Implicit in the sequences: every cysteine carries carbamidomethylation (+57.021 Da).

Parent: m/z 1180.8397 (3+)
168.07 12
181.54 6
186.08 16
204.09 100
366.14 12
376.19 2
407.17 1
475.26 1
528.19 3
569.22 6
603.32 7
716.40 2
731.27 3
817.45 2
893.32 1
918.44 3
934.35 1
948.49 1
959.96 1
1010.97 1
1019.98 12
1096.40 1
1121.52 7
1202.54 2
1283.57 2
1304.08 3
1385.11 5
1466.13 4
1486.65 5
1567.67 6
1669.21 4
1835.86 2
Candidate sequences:
1. WTNDLGSN(HexNAc6Hex3)MTIGAVNSR | 90%
Modifications: an N-glycan of composition HexNAc6Hex3 on N8
Elemental formula: C142H230N30O72S
Monoisotopic mass: 3539.4979 Da
Error: -0.2 ppm
Measured neutral mass: 3539.497 Da
Residues the ladder does not order: W1-N8, G12-A13, N15-R17
Fragment assignments: {"168.07": "ox HexNAc-2H2O", "186.08": "ox HexNAc-H2O", "204.09": "ox HexNAc", "366.14": "ox HexHexNAc", "376.19": "y3", "475.26": "y4", "528.19": "ox Hex2HexNAc", "603.32": "y6", "716.40": "y7", "817.45": "y8", "918.44": "Y0++", "948.49": "y9", "1019.98": "Y1++", "1121.52": "Y2++", "1202.54": "Y3++", "1283.57": "Y4++", "1835.86": "Y0"}

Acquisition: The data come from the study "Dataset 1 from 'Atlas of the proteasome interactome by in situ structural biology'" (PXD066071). The sample derives from Homo sapiens. Recorded for this sample: treatment: in situ SDA crosslinking with UV; fraction: SEC fraction 7. Digest: trypsin. Data were collected on Orbitrap Eclipse.